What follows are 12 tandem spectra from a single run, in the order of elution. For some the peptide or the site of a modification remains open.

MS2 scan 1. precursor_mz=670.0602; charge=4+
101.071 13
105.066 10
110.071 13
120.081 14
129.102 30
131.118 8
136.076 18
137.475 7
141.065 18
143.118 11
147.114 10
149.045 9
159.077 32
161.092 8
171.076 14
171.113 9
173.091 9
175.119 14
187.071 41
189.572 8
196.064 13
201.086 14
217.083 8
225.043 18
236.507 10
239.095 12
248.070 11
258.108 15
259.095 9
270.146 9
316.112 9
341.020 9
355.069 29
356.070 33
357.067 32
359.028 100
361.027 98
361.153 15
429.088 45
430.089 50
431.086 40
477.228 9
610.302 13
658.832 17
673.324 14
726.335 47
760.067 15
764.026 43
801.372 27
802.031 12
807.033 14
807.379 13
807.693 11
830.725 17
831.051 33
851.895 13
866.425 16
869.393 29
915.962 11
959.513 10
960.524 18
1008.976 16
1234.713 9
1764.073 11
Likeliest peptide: ADAELC[Carbamidomethyl]ADKEEQFELDREPTPGR selected as M+1
Match confidence: 0.90
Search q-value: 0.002 | Species: Mus musculus | Measured neutral mass: 2676.212 Da (M+1 peak)
Peak labels:
726.335 → y18+++
764.026 → y19+++
187.071 → b2
159.077 → a2
658.832 → y11++
830.725 → y21+++
1008.976 → y17++
258.108 → b3
120.081 → imm(F)
175.119 → y1
807.033 → y20+++
851.895 → y14++
101.071 → imm(Q)
915.962 → y15++
316.112 → internal-DAE

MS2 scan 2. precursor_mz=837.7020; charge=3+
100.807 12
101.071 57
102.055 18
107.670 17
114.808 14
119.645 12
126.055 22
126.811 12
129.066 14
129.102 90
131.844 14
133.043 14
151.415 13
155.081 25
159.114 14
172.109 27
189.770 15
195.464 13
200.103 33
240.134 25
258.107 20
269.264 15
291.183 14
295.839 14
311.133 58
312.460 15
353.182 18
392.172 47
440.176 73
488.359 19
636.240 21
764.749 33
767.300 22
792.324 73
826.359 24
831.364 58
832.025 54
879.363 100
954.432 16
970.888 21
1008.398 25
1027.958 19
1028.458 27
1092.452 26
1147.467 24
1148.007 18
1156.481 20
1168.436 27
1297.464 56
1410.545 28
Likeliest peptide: QAQELSWEKIEC[Carbamidomethyl]ESGVEDC[Carbamidomethyl]GR selected as M+1
Match confidence: 0.90
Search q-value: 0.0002 | Species: Mus musculus | Measured neutral mass: 2510.084 Da (M+1 peak)
Peak labels:
879.363 → y8
792.324 → y7
440.176 → y8++
831.364 → precursor-H2O+++
311.133 → b3-NH3
101.071 → a1
1297.464 → y11
392.172 → y3
200.103 → b2
1410.545 → y12
172.109 → a2
1168.436 → y10
1008.398 → y9
1147.467 → y19-NH3++
826.359 → b7-NH3
636.240 → y5
258.107 → internal-QE
102.055 → imm(E)
954.432 → b8-H2O
133.043 → imm(C(cam))

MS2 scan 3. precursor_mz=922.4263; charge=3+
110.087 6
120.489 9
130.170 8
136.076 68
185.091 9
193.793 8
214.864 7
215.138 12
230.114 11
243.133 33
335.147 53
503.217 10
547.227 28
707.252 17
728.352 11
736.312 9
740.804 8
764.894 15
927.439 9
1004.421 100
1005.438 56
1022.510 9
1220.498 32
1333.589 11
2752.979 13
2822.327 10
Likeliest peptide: IEVGDVNPSQTQYISEPSLC[Carbamidomethyl]PDC[Carbamidomethyl]R selected as M+1
Match confidence: 0.80
Other candidates: IEVGDVN[Deamidated]PSQTQYISEPSLC[Carbamidomethyl]PDC[Carbamidomethyl]R (0.10)
Species: Mus musculus | Measured neutral mass: 2764.257 Da (M+1 peak)
Peak labels (best match):
1004.421 → y8
136.076 → imm(Y)
335.147 → y2
243.133 → b2
1220.498 → y10
547.227 → y4
707.252 → y5
215.138 → a2
1333.589 → y11
230.114 → internal-QT
185.091 → internal-PS

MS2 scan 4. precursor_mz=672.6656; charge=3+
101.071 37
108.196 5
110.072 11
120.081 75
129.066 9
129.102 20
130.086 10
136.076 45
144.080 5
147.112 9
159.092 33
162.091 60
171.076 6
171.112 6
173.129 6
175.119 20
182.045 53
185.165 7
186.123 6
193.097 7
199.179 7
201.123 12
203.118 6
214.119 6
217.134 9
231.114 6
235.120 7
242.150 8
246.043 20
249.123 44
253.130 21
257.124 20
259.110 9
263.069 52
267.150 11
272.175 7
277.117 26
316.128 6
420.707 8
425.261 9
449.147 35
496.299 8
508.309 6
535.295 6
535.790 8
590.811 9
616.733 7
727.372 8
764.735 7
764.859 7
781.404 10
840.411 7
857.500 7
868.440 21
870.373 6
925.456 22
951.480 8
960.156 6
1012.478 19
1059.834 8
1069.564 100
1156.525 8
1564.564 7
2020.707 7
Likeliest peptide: DM[Oxidation]WLGAQQPDTFLAHIR selected as M+1
Match confidence: 0.99
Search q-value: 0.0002 | Species: Mus musculus | Measured neutral mass: 2014.975 Da (M+1 peak)
Peak labels:
1069.564 → y9
120.081 → imm(F)
263.069 → b2
101.071 → imm(Q)
449.147 → b3
159.092 → imm(W)
868.440 → y15-NH3++
257.124 → internal-GAQ
175.119 → y1
110.072 → imm(H)
590.811 → y10-NH3++
425.261 → y3
496.299 → y4
242.150 → internal-LGA
727.372 → y13++
857.500 → y7
535.295 → y9++

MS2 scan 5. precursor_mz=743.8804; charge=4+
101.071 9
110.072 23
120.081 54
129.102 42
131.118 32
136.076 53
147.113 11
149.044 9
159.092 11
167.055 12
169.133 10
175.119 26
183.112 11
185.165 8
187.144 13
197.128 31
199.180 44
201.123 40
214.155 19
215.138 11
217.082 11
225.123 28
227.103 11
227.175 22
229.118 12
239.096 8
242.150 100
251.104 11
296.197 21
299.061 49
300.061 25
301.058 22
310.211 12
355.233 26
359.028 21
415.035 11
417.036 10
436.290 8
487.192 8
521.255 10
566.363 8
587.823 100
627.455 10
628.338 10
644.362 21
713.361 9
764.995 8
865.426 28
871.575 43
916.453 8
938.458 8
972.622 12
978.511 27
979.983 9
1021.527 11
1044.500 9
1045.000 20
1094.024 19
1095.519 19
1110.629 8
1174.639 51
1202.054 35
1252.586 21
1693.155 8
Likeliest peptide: IQILTSEVEEEEQEVKQVFHIDSNK selected as M+1
Match confidence: 0.90
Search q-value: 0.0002 | Species: Mus musculus | Measured neutral mass: 2971.492 Da (M+1 peak)
Peak labels:
242.150 → b2
120.081 → imm(F)
129.102 → y1-H2O
1202.054 → y20++
225.123 → b2-NH3
355.233 → b3
110.072 → imm(H)
1252.586 → y21++
1045.000 → y17++ isotope
1094.024 → y18++
214.155 → a2
147.113 → y1
101.071 → imm(Q)
1044.500 → y17++
713.361 → y6
979.983 → y16++

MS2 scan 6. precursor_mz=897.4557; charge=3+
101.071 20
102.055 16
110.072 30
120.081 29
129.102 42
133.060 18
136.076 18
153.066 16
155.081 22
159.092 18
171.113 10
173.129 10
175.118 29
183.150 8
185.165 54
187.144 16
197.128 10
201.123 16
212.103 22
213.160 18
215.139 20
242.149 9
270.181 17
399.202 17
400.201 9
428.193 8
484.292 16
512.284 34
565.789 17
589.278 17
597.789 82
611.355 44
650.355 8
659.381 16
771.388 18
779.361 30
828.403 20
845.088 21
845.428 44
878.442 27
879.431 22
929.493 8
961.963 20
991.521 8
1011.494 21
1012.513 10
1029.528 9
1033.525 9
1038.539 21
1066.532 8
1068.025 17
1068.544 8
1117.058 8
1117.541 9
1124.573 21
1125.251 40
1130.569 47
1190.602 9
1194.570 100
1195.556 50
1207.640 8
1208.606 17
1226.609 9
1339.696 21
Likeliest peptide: GVPGPFLVC[Carbamidomethyl]GPLSTLPNWM[Oxidation]AEFKR selected as M+1
Match confidence: 0.90
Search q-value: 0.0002 | Species: Mus musculus | Measured neutral mass: 2689.345 Da (M+1 peak)
Peak labels:
1194.570 → y9
597.789 → y9++
1130.569 → y9-CH4SO
611.355 → internal-PGPFLV
845.428 → y22+++ isotope
129.102 → a2
512.284 → internal-PGPFL
120.081 → imm(F)
175.118 → y1
1011.494 → y17++
845.088 → y22+++
961.963 → y16++
159.092 → imm(W)
565.789 → y9-CH4SO++
589.278 → y9-NH3++
399.202 → y6++
1068.025 → y18++
102.055 → imm(E)
428.193 → internal-C[Carbamidomethyl]GPL
650.355 → y5

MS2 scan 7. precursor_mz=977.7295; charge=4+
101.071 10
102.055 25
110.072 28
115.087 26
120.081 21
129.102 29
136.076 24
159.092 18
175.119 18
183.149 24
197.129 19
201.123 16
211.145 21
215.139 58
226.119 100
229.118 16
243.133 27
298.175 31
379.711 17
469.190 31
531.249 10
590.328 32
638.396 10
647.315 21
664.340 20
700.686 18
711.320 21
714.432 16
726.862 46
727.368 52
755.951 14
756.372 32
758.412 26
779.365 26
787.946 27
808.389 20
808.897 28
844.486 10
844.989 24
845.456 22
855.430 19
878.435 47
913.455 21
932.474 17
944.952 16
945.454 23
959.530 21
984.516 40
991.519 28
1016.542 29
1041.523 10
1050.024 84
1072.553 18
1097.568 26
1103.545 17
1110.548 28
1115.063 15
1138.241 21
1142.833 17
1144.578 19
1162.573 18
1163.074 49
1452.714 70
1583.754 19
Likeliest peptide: ELEDLEVDGQKVEVPQPLSWYPEELAWHTNLSR selected as M+1
Match confidence: 0.40
Other candidates: ELEDLEVDGQKVEVPQ[Deamidated]PLSWYPEELAWHTNLSR (0.30); ELEDLEVDGQ[Deamidated]KVEVPQPLSWYPEELAWHTNLSR (0.15)
Species: Mus musculus | Measured neutral mass: 3906.889 Da (M+1 peak)
Peak labels (best match):
1050.024 → y17++
1452.714 → y12
215.139 → a2
727.368 → y12++ isotope
1163.074 → y19++ isotope
726.862 → y12++
984.516 → y8
590.328 → y5
469.190 → b4-H2O
298.175 → internal-PLS
808.897 → y13++ isotope
110.072 → imm(H)
243.133 → b2
1097.568 → y9
102.055 → a1
136.076 → imm(Y)
945.454 → y15++ isotope
647.315 → internal-PLSWY
711.320 → b6-H2O
913.455 → y7
808.389 → y13++
1583.754 → b14
159.092 → imm(W)
175.119 → y1
1162.573 → y19++
944.952 → y15++
101.071 → imm(Q)
1041.523 → y17-NH3++

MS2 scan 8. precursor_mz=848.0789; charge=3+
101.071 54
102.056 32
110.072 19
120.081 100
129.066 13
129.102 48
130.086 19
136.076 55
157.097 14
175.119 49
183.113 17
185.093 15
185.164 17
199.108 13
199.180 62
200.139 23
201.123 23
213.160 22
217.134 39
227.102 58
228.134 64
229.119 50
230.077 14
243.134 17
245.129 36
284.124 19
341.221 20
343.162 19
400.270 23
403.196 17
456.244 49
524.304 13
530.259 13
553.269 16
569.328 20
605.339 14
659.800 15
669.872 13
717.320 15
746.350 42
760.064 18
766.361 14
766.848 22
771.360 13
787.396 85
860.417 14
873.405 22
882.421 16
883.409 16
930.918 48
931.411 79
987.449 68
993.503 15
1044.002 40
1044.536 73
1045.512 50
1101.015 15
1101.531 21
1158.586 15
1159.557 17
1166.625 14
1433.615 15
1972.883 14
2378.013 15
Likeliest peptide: LDINLLDNVVNC[Carbamidomethyl]LYHGEGAQQ[Deamidated]R
Match confidence: 0.55
Other candidates: LDINLLDNVVNC[Carbamidomethyl]LYHGEGAQ[Deamidated]QR (0.40)
Species: Mus musculus | Measured neutral mass: 2541.215 Da
Peak labels (best match):
987.449 → y17++
136.076 → imm(Y)
101.071 → imm(Q)
229.119 → b2
456.244 → b4
175.119 → y1
930.918 → y16++
746.350 → y7
1044.002 → y18++
102.056 → imm(E)
201.123 → a2
873.405 → y15++
766.848 → y13++
569.328 → b5
341.221 → internal-INL
343.162 → internal-DIN
110.072 → imm(H)
1159.557 → y10
883.409 → y8
717.320 → y12++
1433.615 → y12
1101.015 → y19++

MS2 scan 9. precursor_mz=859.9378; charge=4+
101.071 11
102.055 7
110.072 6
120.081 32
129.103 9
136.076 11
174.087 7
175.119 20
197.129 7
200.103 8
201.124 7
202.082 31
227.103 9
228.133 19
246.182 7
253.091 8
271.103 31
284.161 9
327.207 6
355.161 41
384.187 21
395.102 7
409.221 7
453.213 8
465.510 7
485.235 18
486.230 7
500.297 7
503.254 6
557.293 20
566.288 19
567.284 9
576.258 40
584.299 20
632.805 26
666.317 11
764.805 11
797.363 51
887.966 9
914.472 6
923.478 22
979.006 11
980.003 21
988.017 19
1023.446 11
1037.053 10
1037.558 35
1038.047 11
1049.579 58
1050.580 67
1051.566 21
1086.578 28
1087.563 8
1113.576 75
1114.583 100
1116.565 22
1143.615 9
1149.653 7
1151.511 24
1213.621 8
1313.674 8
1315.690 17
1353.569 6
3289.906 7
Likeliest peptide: TGIEHGAMPEQIVVQALQC[Carbamidomethyl]SHYSILWQLVK selected as M+1
Match confidence: 0.50
Other candidates: TGIEHGAMPEQIVVQ[Deamidated]ALQC[Carbamidomethyl]SHYSILWQLVK (0.40)
Species: Mus musculus | Measured neutral mass: 3435.722 Da (M+1 peak)
Peak labels (best match):
797.363 → b8
355.161 → internal-PEQ
576.258 → b11++
1037.558 → y17++ isotope
1086.578 → y18++
632.805 → b12++
1151.511 → b11
923.478 → y15++
101.071 → imm(Q)
979.006 → y16-NH3++
136.076 → imm(Y)
1023.446 → b10
666.317 → b7
1037.053 → y17++
887.966 → b17++
129.103 → y1-H2O
102.055 → imm(E)
246.182 → y2
1149.653 → y9
914.472 → y15-H2O++
110.072 → imm(H)

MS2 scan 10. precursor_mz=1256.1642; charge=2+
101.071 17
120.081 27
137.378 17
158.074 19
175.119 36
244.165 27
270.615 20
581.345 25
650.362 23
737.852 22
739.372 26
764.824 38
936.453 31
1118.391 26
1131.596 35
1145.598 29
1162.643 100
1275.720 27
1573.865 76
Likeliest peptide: AYDMLDKVNALLPTETFISVIR selected as M+2
Match confidence: 0.50
Other candidates: AYDMLDKVN[Deamidated]ALLPTETFISVIR selected as M+1 (0.05)
Measured neutral mass: 2510.314 Da (M+2 peak)
Peak labels (best match):
1162.643 → y10
1573.865 → y14
175.119 → y1
936.453 → b8
1145.598 → y10-NH3
1275.720 → y11
120.081 → imm(F)

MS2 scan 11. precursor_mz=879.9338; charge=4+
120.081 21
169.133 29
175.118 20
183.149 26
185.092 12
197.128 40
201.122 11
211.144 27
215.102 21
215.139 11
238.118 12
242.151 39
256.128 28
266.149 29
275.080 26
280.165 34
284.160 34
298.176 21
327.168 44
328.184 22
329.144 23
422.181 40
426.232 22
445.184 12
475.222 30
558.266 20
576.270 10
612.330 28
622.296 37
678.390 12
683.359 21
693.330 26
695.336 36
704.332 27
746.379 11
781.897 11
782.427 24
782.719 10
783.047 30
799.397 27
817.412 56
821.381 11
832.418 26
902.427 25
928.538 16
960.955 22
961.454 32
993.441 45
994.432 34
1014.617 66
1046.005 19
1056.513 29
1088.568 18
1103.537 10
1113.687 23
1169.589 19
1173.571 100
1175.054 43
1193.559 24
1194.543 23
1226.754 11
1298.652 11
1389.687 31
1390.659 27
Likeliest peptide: AAGELGIAVC[Carbamidomethyl]NIPSAAVEETADSTVC[Carbamidomethyl]HILNLYR selected as M+2
Match confidence: 0.85
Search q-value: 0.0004 | Species: Mus musculus | Measured neutral mass: 3515.706 Da (M+2 peak)
Peak labels:
1173.571 → y21++
327.168 → internal-PSAA
242.151 → internal-GIA
280.165 → internal-IPS-H2O
961.454 → y16++ isotope
783.047 → y21+++ isotope
1056.513 → b11
612.330 → b7
256.128 → internal-PSA
782.427 → b9
329.144 → b4
960.955 → y16++
426.232 → internal-PSAAV
298.176 → internal-IPS
683.359 → b8
175.118 → y1
1046.005 → y18++
1169.589 → b12
1088.568 → y8
928.538 → y7
238.118 → internal-PSA-H2O
445.184 → internal-AVC[Carbamidomethyl]N
678.390 → y5
782.719 → y21+++

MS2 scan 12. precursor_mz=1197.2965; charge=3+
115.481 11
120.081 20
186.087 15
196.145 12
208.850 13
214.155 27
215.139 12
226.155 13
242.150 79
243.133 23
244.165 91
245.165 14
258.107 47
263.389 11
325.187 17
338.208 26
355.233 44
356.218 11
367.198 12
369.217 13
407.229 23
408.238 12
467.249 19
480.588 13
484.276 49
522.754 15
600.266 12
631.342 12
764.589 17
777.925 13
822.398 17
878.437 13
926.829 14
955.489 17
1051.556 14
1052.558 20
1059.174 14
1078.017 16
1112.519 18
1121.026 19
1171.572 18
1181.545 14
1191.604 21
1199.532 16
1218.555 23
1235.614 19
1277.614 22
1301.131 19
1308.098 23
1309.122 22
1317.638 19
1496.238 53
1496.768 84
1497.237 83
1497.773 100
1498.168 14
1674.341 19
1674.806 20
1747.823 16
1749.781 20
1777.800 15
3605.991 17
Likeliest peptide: QLLELPLNLTIVSPAHTPNWDLVSDVVNSC[Carbamidomethyl]SR selected as M+2
Match confidence: 0.80
Other candidates: QLLELPLN[Deamidated]LTIVSPAHTPNWDLVSDVVNSC[Carbamidomethyl]SR selected as M+1 (0.05)
Species: Mus musculus | Measured neutral mass: 3588.868 Da (M+2 peak)
Peak labels (best match):
242.150 → b2
1496.238 → y27++
484.276 → b4
355.233 → b3
214.155 → a2
338.208 → b3-NH3
1218.555 → y11-NH3
1277.614 → y23++
1235.614 → y11
1121.026 → y20++
467.249 → b4-NH3
1112.519 → y20-NH3++
325.187 → internal-PLN
1747.823 → y15
356.218 → internal-LLE

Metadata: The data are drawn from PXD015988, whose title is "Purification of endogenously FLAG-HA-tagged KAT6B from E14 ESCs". Sample: Mus musculus. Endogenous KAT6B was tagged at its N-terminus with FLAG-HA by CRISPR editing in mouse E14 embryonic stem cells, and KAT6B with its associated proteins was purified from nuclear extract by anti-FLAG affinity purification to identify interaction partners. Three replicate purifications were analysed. Nuclear extract, anti-FLAG bead pull-down, 3xFLAG peptide elution, SDS-PAGE, in-gel trypsin digestion, StageTip cleanup; nanoLC on 50 cm EASY-Spray column, Orbitrap Fusion Lumos DDA with HCD and ion trap MS2. Protease for the digest: trypsin. Recorded with HCD fragmentation (instrument: Orbitrap Fusion Lumos).